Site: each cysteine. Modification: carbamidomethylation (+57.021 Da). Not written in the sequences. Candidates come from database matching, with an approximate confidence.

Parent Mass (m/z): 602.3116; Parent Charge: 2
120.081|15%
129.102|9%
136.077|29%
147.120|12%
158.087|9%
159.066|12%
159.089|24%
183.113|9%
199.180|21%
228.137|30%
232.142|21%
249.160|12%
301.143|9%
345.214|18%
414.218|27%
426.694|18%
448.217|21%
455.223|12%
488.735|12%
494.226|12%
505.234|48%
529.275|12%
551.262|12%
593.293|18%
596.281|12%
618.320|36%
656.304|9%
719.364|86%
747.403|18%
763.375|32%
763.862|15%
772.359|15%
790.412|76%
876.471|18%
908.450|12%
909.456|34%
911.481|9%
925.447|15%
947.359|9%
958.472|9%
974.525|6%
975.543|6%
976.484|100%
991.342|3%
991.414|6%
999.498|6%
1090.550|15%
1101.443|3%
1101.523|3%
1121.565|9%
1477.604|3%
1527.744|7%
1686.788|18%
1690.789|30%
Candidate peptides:
#1 LNWATLGTGDR [0.99]
Theoretical neutral mass: 1202.6044 Da | Cleavages seen: 6 of 10 | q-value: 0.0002 | Source protein: Polyadenylate-binding protein (CEY00_Acc33331, A0A2R6P4Y4) | Location: 153-163 | Taxon: Actinidia chinensis | Neutral mass: 1202.609 Da | Stretches of unproven order: L1-N2, T8-R11
Peaks accounted for: 159.089 Imm-W | 228.137 b2 | 414.218 b3 | 448.217 y4 | 505.234 y5 | 593.293 prec-H2O++ | 618.320 y6 | 719.364 y7 | 790.412 y8 | 958.472 y9-H2O | 976.484 y9

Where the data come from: Material from Actinidia chinensis was analysed. Sample conditions: material: extracellular vesicles from pollen; treatment: germinated pollen; medium: germination medium (10% sucrose, boric acid, calcium nitrate). Proteolysis: trypsin. Source instrument: TripleTOF 6600.